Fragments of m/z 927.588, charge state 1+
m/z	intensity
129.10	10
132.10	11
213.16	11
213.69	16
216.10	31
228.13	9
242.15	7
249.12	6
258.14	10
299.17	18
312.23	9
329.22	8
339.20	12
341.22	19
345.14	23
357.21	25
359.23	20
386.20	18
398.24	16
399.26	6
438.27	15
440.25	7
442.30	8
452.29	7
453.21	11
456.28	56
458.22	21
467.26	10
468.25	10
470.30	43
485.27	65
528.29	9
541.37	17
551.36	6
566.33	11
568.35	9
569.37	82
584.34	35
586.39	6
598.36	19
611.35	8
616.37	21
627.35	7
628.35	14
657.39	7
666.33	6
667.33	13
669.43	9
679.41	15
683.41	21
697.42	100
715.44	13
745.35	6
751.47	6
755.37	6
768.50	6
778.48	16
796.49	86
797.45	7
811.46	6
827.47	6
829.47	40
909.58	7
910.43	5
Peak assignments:
132.10  y1 +L
359.23  y3 +QV
616.37  y6 +SGI
715.44  y7 +V
213.16  b2 +VI
312.23  b3 +V
399.26  b4 +S
456.28  b5 +G
569.37  b6 +I
697.42  b7 +Q
796.49  b8 +V
341.22  y3-H2O
598.36  y6-H2O
438.27  b5-H2O
551.36  b6-H2O
679.41  b7-H2O
778.48  b8-H2O
541.37  a6
669.43  a7
768.50  a8
909.58  precursor-H2O
228.13  internal QV
242.15  internal IQ
258.14  internal SGI
299.17  internal GIQ
357.21  internal IVSG
386.20  internal SGIQ
398.24  internal GIQV
Likeliest peptide: VIVSGIQVL (0.99)
Chemical formula: C43H78N10O12 | Calculated monoisotopic mass: 926.5801 Da | Intensity explained: 56% | Cleavages seen: 7 of 8 | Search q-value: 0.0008 | Neutral mass: 926.581 Da | Stretches of unproven order: V1-I2

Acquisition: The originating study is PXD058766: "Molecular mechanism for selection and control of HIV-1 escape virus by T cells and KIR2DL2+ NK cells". The study's record names Homo sapiens and Human immunodeficiency virus 1. Recorded for this sample: strain: CD4.221-C*12:02; material: B lymphoblastoid cells; treatment: HIV-1 NL4-3 PolV472A infection; genotype: virus Pol V472A mutant; time: 3 days post infection; extract: HLA class I peptides (W6/32 immunoprecipitation); fraction: odd fraction pool. Digestion: none; peptides measured without protease treatment. MS used: Q Exactive HF.